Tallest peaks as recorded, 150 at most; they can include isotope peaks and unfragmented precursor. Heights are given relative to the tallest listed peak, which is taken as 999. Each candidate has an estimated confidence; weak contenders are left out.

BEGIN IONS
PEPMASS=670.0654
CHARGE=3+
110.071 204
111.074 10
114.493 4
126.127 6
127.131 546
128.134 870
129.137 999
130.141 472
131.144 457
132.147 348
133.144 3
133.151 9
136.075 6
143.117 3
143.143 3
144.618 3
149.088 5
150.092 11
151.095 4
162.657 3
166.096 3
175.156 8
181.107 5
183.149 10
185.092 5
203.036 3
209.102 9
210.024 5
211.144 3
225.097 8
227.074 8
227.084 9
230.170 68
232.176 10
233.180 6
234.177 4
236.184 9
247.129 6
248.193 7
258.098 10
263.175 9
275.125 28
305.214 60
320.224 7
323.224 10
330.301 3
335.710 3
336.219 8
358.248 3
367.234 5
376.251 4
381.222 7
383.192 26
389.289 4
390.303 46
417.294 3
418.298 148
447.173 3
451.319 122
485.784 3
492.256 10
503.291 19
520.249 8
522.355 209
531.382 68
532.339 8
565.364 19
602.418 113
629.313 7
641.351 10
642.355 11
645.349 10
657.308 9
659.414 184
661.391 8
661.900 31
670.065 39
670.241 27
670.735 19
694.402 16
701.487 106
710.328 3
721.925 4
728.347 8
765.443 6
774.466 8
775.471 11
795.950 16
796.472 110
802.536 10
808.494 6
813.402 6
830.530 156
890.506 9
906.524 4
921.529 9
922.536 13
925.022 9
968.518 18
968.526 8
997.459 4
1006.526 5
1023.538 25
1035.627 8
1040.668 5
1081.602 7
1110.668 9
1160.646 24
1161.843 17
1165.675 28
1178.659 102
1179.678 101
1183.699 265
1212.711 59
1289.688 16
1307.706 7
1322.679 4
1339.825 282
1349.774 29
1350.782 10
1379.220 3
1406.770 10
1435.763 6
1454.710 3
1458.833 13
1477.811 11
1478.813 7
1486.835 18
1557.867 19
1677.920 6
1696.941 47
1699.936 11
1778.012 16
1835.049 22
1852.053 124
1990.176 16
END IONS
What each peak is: 129.137 is reporter ion, 128.134 is reporter ion, 127.131 is reporter ion, 130.141 is reporter ion, 131.144 is reporter ion, 132.147 is reporter ion, 522.355 is y2, 110.071 is immonium H, 659.414 is y3, 830.530 is b5, 418.298 is b1, 451.319 is y1, 602.418 is b3, 796.472 is y4, 701.487 is b4, 1178.659 is y8, 531.382 is b2, 305.214 is tag ion, 1212.711 is b9, 390.303 is a1, 670.065 is parent^3, 1349.774 is b10, 275.125 is internal-HH, 383.192 is internal-PLGD, 1160.646 is y8-18, 1557.867 is b12, 1486.835 is b11, 1289.688 is y9-18, 795.950 is y12^2, 1458.833 is a11, 1477.811 is y11, 1406.770 is y10, 802.536 is a5, 111.074 is immonium H iso1, 645.349 is y9-18^2, 1350.782 is b10 iso1, 183.149 is internal-PL-28, 209.102 is internal-HA, 133.151 is reporter ion, 657.308 is internal-PLGDHH, 968.526 is y6, 520.249 is internal-PLGDH, 1478.813 is y11 iso1, 1307.706 is y9, 1081.602 is y7, 247.129 is internal-HH-28, 126.127 is reporter ion, 181.107 is internal-HA-28, 1040.668 is b7, 211.144 is internal-PL, 447.173 is internal-GDHH, 133.144 is reporter ion
Top candidate: [TMTpro]-IIAVEPLGDHHAK[TMTpro] [0.99]
Mods: a TMTpro tag on the N-terminus and a TMTpro tag on K13
Share of listed intensity explained: 79%
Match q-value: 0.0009

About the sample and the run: The proteins were cleaved with trypsin. MS instrument: Orbitrap Exploris 480. Fragments with a clear isotope pattern were recalculated as singly charged ions.